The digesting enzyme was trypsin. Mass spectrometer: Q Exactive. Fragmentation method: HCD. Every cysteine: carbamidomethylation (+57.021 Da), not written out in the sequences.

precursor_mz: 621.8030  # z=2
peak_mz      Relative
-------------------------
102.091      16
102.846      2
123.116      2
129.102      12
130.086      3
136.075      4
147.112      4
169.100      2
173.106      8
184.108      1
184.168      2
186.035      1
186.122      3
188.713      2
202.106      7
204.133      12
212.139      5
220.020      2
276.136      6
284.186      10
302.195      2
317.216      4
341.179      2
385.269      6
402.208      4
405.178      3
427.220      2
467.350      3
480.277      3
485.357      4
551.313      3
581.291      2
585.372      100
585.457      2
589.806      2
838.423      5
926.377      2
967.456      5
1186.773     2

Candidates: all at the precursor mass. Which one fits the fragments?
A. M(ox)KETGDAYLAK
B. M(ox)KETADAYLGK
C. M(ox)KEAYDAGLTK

Option B, M(ox)KETADAYLGK. Matched b and y fragment ions: 5 for A, 10 for B and 5 for C.

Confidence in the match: high, 99%
Ion assignments:
- 129.102: y1-H2O+
- 204.133: y2+
- 276.136: b2+
- 212.139: b2-CH4SO+
- 967.456: y9+
- 838.423: y8+
- 136.075: Imm-Y
- 317.216: y3+
- 147.112: y1+
- 186.122: y2-H2O+
- 405.178: b3+
- 130.086: y1-NH3+
- 480.277: y4+
- 551.313: y5+
- 926.377: b8+
- 341.179: b3-CH4SO+
- 589.806: precursor-CH4SO++